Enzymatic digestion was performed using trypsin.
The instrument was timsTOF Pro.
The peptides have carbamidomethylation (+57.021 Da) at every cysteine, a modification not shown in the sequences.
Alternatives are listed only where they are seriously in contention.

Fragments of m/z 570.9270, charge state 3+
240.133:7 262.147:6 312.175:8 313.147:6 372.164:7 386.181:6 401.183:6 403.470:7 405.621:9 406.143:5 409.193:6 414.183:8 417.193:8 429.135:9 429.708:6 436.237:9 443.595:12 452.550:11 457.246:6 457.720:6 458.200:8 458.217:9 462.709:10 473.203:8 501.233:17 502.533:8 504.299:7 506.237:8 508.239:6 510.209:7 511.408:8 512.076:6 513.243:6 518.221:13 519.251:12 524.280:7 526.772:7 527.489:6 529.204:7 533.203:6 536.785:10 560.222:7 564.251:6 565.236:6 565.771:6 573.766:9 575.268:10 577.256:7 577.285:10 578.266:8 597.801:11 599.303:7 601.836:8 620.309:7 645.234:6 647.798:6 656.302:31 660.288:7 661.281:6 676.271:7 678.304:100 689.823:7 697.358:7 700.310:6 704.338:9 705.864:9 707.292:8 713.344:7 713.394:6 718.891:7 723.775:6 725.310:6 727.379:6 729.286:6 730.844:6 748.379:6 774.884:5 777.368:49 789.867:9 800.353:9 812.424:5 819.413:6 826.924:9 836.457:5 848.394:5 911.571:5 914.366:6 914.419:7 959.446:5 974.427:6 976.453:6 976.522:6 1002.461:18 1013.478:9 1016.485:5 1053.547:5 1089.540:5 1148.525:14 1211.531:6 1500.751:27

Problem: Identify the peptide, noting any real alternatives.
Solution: DGNLYFSHVTEADSR [very strong]

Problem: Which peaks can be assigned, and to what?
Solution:
| m/z | ion |
|---|---|
| 262.147 | y(2) |
| 577.256 | y(5) |
| 678.304 | y(6) |
| 777.368 | y(7) |
| 914.419 | y(8) |
| 457.720 | y(8)++ |
| 501.233 | y(9)++ |
| 1148.525 | y(10) |
| 656.302 | y(11)++ |
| 725.310 | b(13)++ |
| 560.222 | y(5)-NH3 |
| 660.288 | y(6)-H2O |
| 661.281 | y(6)-NH3 |
| 565.771 | y(10)-H2O++ |
| 647.798 | y(11)-NH3++ |
| 704.338 | y(12)-NH3++ |
| 789.867 | y(14)-NH3++ |
| 508.239 | b(9)-H2O++ |
| 372.164 | int. FSH |

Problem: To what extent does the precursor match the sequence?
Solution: The m/z should be 570.9288 in theory, so the error is -3.1 ppm.

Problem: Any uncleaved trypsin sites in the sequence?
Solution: No missed sites.